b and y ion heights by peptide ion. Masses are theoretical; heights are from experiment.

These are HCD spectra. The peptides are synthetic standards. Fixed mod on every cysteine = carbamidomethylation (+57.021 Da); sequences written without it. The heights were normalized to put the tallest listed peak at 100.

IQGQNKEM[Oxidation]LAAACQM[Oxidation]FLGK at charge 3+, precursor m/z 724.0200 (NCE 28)
147.11 21 y1
204.13 44 y2
242.15 67 b2
299.17 8 b3
317.22 12 y3
399.71 3 b7²⁺
427.23 9 b4
450.21 13 y7²⁺
464.29 10 y4
473.23 29 b8²⁺
485.73 17 y8²⁺
521.25 18 y9²⁺
529.77 19 b9²⁺
541.27 4 b5
556.77 5 y10²⁺
565.29 25 b10²⁺
600.81 16 b11²⁺
611.32 9 y5
636.32 4 b12²⁺
669.37 3 b6
739.38 19 y6
751.35 9 y13²⁺
798.41 3 b7
853.89 4 b15²⁺
872.41 8 y15²⁺
899.41 49 y7
927.42 4 b16²⁺
936.44 4 y16²⁺
945.45 10 b8
964.96 100 y17²⁺
970.45 52 y8
1028.98 4 y18²⁺
1041.49 73 y9
1058.53 8 b9
1112.52 28 y10
1129.57 9 b10
1225.61 4 y11

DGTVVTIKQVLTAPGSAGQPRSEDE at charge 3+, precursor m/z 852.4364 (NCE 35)
148.06 25 y1
173.06 3 b2
263.09 3 y2
274.10 50 b3
373.17 34 b4
471.77 8 b9²⁺
472.24 14 b5
521.30 5 b10²⁺
573.29 11 b6
615.27 100 y12²⁺
628.37 3 b12²⁺
650.79 6 y13²⁺
686.37 6 b7
732.32 69 y6
860.37 11 y7
917.40 49 y8
942.53 17 b9
988.43 21 y9
1041.59 21 b10
1075.47 19 y10
1132.49 30 y11
1229.54 87 y12
1300.58 8 y13
1401.62 7 y14

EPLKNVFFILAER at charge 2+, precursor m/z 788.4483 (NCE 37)
175.12 37 y1
227.10 10 b2
304.16 6 y2
375.20 15 y3
488.28 20 y4
582.32 3 b5
601.37 20 y5
618.86 5 y10²⁺
675.40 1 y11²⁺
681.39 1 b6
723.93 1 y12²⁺
748.44 37 y6
828.46 1 b7
895.50 86 y7
994.57 59 y8
1108.61 100 y9
1236.71 27 y10
1349.79 12 y11

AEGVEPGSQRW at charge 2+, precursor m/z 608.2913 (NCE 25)
201.09 11 b2
205.10 1 y1
258.11 13 b3
317.16 1 y5²⁺
357.18 16 b4
361.20 2 y2
365.69 10 y6²⁺
430.21 3 y7²⁺
479.74 1 y8²⁺
486.22 16 b5
489.26 2 y3
506.25 1 b10²⁺
508.25 2 y9²⁺
572.77 2 y10²⁺
576.29 2 y4
583.27 1 b6
633.31 4 y5
640.29 1 b7
727.33 1 b8
730.36 100 y6
855.38 1 b9
859.41 38 y7
958.47 2 y8
1011.49 1 b10
1015.50 16 y9
1144.54 1 y10

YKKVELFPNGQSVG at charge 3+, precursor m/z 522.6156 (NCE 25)
175.11 25 y2
262.14 4 y3
292.17 3 b2
381.23 5 b6²⁺
454.77 18 b7²⁺
560.31 14 b9²⁺
588.82 14 b10²⁺
652.85 45 b11²⁺
696.37 100 b12²⁺
745.90 8 b13²⁺
761.46 5 b6
908.52 10 b7

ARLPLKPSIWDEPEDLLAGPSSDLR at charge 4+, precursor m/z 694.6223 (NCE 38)
175.12 20 y1
202.12 1 y3²⁺
228.15 12 b2
288.20 100 y2
337.68 36 y6²⁺
340.23 1 b6²⁺
341.23 14 b3
366.19 7 y7²⁺
401.71 1 y8²⁺
403.23 4 y3
432.28 1 b8²⁺
488.82 3 b9²⁺
490.26 10 y4
551.37 22 b5
577.29 31 y5
581.86 5 b10²⁺
639.37 22 b11²⁺
674.35 53 y6
679.46 33 b6
703.89 35 b12²⁺
731.37 83 y7
752.42 3 b13²⁺
776.51 1 b7
802.41 73 y8
816.94 7 b14²⁺
863.55 1 b8
874.45 64 b15²⁺
915.49 9 y9
931.00 9 b16²⁺
976.63 7 b9
1143.60 1 y11
1143.61 1 b21²⁺
1162.71 3 b10
1277.74 7 b11
1406.78 10 b12

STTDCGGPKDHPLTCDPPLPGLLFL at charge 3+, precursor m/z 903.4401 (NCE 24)
279.17 28 y2
392.25 3 y3
659.41 32 y6
679.24 1 b7
871.86 16 b16²⁺
902.97 24 y16²⁺
920.39 4 b17²⁺
966.60 2 y9
968.91 2 b18²⁺
1025.45 100 b19²⁺
1102.49 30 b21²⁺
1156.47 2 b11
1159.03 38 b22²⁺
1215.58 39 b23²⁺
1289.11 2 b24²⁺
1742.71 5 b16

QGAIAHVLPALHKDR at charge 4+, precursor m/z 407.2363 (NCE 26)
175.12 11 y1
186.09 1 b2
209.62 1 y3²⁺
257.12 1 b3
278.15 21 y4²⁺
279.50 3 y7³⁺
289.66 2 b6²⁺
290.15 5 y2
317.19 1 y8³⁺
334.70 6 y5²⁺
339.19 1 b7²⁺
350.21 1 y9³⁺
370.21 4 b4
370.21 4 y6²⁺
395.73 1 b8²⁺
395.90 46 y10³⁺
418.24 25 y3
418.74 93 y7²⁺
419.58 100 y11³⁺
441.25 1 b5
446.27 1 b13³⁺
457.27 47 y12³⁺
475.28 35 y8²⁺
479.78 1 b10²⁺
480.95 24 y13³⁺
484.61 1 b14³⁺
499.96 33 y14³⁺
524.82 31 y9²⁺
555.30 19 y4
578.30 1 b6
593.35 13 y10²⁺
628.86 7 y11²⁺
668.38 6 y5
685.41 1 y12²⁺
739.42 3 y6
790.46 1 b8
836.47 11 y7
949.56 3 y8
1048.63 1 y9

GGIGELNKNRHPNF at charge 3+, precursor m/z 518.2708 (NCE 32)
115.05 2 b2
166.09 3 y1
228.13 4 b3
280.13 3 y2
285.16 1 b4
377.18 17 y3
392.70 1 y6²⁺
414.20 1 b5
456.74 1 y7²⁺
513.77 4 y8²⁺
520.29 1 b10²⁺
570.31 11 y9²⁺
588.82 4 b11²⁺
634.83 8 y10²⁺
637.34 2 b12²⁺
641.33 2 b7
663.34 100 y11²⁺
670.34 1 y5
694.36 2 b13²⁺
719.88 8 y12²⁺
748.39 1 y13²⁺
784.38 3 y6
912.48 1 y7
1026.52 1 y8
1039.56 1 b10

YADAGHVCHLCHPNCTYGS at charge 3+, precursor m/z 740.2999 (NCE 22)
106.05 9 y1
163.07 38 y2
235.11 7 b2
326.13 26 y3
711.30 19 b12²⁺
798.31 9 y7
896.86 9 b15²⁺
899.86 12 y15²⁺
935.38 11 y16²⁺
947.38 64 b16²⁺
992.90 36 y17²⁺
1028.91 100 b17²⁺
1057.42 24 b18²⁺

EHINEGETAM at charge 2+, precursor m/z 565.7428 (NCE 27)
150.06 100 y1
221.10 44 y2
267.11 14 b2
322.14 14 y3
380.19 17 b3
455.70 14 b8²⁺
623.28 19 b5
680.30 14 b6
809.34 47 b7
910.39 53 b8
981.43 52 b9

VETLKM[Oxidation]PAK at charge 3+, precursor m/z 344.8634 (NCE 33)
147.11 47 y1
218.15 25 y2
229.12 19 b2
295.67 7 y5²⁺
315.20 100 y3
330.17 5 b3
352.21 10 y6²⁺
402.74 9 y7²⁺
462.24 25 y4
590.33 31 y5
703.42 11 y6